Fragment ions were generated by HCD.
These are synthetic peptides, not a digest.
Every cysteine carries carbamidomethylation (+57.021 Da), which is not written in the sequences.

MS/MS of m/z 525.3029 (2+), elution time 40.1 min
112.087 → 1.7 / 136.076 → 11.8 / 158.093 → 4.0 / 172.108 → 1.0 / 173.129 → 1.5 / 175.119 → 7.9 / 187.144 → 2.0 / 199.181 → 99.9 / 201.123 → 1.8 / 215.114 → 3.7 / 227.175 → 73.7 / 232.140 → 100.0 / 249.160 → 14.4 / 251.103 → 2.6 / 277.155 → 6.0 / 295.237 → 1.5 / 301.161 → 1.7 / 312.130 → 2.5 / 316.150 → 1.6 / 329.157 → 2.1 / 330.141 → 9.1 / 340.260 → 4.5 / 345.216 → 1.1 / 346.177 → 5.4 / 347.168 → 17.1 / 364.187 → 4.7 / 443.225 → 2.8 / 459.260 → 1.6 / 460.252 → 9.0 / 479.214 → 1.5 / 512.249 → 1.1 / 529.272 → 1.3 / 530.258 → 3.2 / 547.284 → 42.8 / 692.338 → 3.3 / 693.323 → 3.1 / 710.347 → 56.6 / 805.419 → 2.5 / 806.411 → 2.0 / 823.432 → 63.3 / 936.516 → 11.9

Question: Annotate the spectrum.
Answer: y2 (232.140) | a2 (199.181) | b2 (227.175) | y7 (823.432) | y6 (710.347) | y5 (547.284) | y3 (347.168) | LY-28 internal (249.160) | y8 (936.516) | Imm-Y (136.076) | y3-17 (330.141) | y4 (460.252) | y1 (175.119) | LY internal (277.155) | LYS-18 internal (346.177) | LYS internal (364.187) | b3 (340.260) | y1-17 (158.093) | y2-17 (215.114) | y6-18 (692.338) | y5-17 (530.258) | y6-17 (693.323) | y4-17 (443.225) | YS internal (251.103) | y7-18 (805.419) | y3-18 (329.157) | y7-17 (806.411) | SL internal (201.123) | Imm-R-17 (112.087) | SLD internal (316.150) | SL-28 internal (173.129) | YSLD internal (479.214) | y5-18 (529.272)

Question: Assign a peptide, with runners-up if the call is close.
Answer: ILLYSLDGR (prob. 99%)